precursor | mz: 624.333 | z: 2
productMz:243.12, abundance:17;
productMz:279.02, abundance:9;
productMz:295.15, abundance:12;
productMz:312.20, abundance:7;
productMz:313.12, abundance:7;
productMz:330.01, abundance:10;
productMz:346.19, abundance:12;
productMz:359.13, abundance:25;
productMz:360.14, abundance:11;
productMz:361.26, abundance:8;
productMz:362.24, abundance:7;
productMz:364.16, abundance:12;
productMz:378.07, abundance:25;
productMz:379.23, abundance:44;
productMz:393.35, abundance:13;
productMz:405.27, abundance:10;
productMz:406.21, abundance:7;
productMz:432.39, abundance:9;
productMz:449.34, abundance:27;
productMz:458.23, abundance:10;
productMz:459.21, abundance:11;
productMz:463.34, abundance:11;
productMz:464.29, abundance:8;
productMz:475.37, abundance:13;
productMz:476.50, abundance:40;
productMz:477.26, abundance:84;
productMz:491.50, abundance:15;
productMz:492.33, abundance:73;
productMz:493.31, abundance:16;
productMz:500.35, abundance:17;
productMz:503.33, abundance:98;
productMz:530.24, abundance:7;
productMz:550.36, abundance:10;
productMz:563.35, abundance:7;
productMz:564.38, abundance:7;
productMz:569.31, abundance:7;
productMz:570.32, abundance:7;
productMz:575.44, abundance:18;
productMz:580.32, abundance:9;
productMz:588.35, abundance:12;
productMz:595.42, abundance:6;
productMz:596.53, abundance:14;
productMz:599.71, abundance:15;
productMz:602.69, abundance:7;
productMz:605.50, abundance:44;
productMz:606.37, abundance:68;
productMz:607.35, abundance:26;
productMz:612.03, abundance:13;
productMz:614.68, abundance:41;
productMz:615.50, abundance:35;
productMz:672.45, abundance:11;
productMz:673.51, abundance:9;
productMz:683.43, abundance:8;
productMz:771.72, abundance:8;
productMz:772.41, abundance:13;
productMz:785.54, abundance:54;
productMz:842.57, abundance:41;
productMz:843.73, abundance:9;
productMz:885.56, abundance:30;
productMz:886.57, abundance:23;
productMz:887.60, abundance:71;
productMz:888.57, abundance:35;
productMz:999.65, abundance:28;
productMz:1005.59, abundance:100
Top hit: LEYGPIVATER, probability 99%
PTMs: none
Molecular formula: C56H90N14O18
Monoisotopic mass: 1246.6558 Da
Intensity explained: 29%
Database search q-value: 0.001
Protein match: DNA topoisomerase 1 (topA, A0ABD7U876)
Location: 431-441
Ions assigned:
| m/z | ion |
|---|---|
| 243.12 | b2 |
| 393.35 | y7^2 |
| 405.27 | y3 |
| 463.34 | b4 |
| 476.50 | y4 |
| 503.33 | y9^2 |
| 575.44 | y5 |
| 772.41 | b7 |
| 785.54 | y7 |
| 842.57 | y8 |
| 843.73 | y8+i |
| 1005.59 | y9 |

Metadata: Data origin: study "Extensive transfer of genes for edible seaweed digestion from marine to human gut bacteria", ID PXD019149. Derived from Bacteroides thetaiotaomicron. Experimental condition: strain: 3731. Digestion was done with trypsin. Spectrometer: LTQ Orbitrap Classic. Expect fragment mass errors of up to 0.5 m/z.